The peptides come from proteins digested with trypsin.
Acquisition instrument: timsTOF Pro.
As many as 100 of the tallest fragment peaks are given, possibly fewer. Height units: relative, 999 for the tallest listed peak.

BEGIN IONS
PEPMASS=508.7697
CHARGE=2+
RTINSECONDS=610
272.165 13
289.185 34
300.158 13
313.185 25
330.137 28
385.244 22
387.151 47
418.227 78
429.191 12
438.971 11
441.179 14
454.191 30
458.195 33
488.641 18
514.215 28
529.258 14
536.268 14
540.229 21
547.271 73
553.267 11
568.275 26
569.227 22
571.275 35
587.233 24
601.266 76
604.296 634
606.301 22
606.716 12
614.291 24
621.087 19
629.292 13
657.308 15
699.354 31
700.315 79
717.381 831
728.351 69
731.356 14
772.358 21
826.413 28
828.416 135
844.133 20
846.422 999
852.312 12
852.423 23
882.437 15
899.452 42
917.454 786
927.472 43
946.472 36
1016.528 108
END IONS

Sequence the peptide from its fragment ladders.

At charge 2+, a precursor m/z of 508.7697 gives a neutral mass of 1015.525 Da.

y-ion ladder, read starting at the C-terminus, from H2O plus a proton (19.018):
y(n) 289.185: +270.167 = an open gap
y(n) 418.227: +129.042 = E
y(n) 547.271: +129.044 = E
y(n) 604.296: +57.025 = G
y(n) 717.381: +113.085 = L/I
y(n) 846.422: +129.041 = E
y(n) 917.454: +71.032 = A
Delta (MH+ - last y): 99.08 = V

The b series is read from the N-terminus and starts from a proton (1.007):
b(n) 300.158: +299.151 = a gap that may be L/I + W (this step gives no order)
b(n) 728.351: +428.193 = an open gap
Delta mass, final b ion to full peptide (MH+ minus water): 270.17 = an open gap

That gives VAELGEE{270.167}; these steps do not settle the rest. I and L are not distinguished.

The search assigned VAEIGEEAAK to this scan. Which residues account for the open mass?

The gap of 270.167 is AAK, calculated 270.169.
The whole peptide comes to 1015.519 Da, against 1015.525 measured.

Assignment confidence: 0.99
Peak annotations:
m/z 272.165: a3+
m/z 289.185: y3+
m/z 300.158: b3+
m/z 387.151: GEEA internal
m/z 418.227: y4+
m/z 529.258: y5-H2O+
m/z 547.271: y5+
m/z 604.296: y6+
m/z 699.354: y7-H2O+
m/z 717.381: y7+
m/z 728.351: b7+
m/z 828.416: y8-H2O+
m/z 846.422: y8+
m/z 852.423: b9-H2O+
m/z 899.452: y9-H2O+
m/z 917.454: y9+
m/z 1016.528: parent+